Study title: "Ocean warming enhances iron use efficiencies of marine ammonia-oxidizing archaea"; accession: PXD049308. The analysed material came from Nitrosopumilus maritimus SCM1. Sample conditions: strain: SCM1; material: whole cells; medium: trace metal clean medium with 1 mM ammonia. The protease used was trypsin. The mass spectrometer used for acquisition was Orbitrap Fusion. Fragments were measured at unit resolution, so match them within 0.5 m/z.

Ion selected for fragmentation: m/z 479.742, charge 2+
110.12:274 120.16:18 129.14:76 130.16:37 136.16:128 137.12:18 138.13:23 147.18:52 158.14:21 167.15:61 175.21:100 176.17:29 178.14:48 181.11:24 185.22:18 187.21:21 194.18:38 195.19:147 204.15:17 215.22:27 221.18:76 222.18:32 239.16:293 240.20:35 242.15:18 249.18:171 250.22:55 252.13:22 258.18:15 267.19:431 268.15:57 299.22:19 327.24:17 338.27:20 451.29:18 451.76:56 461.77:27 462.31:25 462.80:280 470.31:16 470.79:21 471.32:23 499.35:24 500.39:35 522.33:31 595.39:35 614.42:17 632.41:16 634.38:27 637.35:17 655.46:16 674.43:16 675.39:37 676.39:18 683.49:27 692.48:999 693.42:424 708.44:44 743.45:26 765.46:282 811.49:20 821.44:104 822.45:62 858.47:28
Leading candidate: HEPGSLYR (0.99)
PTMs: none | Elemental formula: C42H63N13O13 | Calculated monoisotopic mass: 957.4668 Da | Intensity explained: 55% | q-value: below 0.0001 | Protein match: prephenate dehydratase (Nmar_1567, A9A5Y5) | Residues: 196-203 | Species: Nitrosopumilus maritimus | Observed mass: 957.469 Da
Peaks accounted for: 692.48 is y6+ | 267.19 is b2+ | 693.42 is y6+ 13C | 239.16 is a2+ | 249.18 is b2-H2O+ | 136.16 is Y immonium | 821.44 is y7+ | 175.21 is y1+ | 822.45 is y7+ 13C | 675.39 is y6-NH3+ | 595.39 is y5+ | 158.14 is y1-NH3+ | 470.79 is precursor-H2O++ | 338.27 is y2+ | 676.39 is y6-NH3+ 13C